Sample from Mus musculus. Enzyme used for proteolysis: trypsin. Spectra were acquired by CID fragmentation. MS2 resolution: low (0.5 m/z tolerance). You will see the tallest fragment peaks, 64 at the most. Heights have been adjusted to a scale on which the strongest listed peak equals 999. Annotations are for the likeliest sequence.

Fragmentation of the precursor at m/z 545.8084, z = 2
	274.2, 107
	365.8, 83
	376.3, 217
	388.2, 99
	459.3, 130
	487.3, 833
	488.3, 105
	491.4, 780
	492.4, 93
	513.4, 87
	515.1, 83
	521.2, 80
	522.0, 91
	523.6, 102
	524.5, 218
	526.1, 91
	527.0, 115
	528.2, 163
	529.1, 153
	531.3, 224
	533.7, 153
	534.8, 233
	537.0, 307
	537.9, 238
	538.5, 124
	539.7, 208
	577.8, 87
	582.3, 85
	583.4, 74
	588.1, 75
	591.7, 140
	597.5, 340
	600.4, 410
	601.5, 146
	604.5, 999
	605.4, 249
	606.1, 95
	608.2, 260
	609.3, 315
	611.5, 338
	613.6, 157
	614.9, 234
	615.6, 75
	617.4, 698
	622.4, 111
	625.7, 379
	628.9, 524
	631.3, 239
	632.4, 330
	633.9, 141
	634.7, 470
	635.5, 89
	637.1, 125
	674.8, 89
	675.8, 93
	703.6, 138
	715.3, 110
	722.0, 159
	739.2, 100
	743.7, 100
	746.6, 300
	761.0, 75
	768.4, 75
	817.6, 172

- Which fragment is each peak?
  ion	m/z
y1	376.3
y2	491.4
y3	604.5
y4	703.6
y5	817.6
b2	274.2
b3	388.2
b4	487.3
b5	600.4
b6	715.3
prec-H2O 2+	537.0
b4 M+1	488.3
y2 M+1	492.4
b5 M+1	601.5
y3 M+1	605.4

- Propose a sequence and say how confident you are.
  SWNVIDK(tmt) (prob. 0.95)